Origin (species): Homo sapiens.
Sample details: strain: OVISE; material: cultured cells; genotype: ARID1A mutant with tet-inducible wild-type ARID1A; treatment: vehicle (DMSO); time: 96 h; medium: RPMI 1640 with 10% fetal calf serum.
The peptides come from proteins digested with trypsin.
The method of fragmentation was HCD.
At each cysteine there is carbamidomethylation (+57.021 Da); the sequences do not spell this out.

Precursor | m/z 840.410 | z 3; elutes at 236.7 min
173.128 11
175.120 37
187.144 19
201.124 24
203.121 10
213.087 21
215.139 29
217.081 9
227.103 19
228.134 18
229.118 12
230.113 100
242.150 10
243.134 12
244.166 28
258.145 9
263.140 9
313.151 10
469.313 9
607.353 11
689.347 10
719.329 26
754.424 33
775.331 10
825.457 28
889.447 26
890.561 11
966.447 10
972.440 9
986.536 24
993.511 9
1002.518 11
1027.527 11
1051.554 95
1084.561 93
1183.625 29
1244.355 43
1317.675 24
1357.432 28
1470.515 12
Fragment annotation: {"y(9)+": 1084.561, "y(1)+": 175.120, "y(6)+": 754.424, "y(10)+": 1183.625, "y(5)+": 607.353, "y(8)+": 1027.527, "internal PSQ": 313.151, "b(7)+": 775.331, "a(2)+": 203.121}
Peptide: VMVENSDFTPSQVGCLFTFLAR as its M+1 isotope, strong
Mods: only the fixed ones | Share of listed intensity explained: 26% | Bonds covered: 7 of 21 | From protein: Vacuolar protein sorting-associated protein 8 homolog (VPS8, Q8N3P4) | Species: Homo sapiens | Order not shown by the fragments: V1-D7, F8-Q12, C15-L16, T18-A21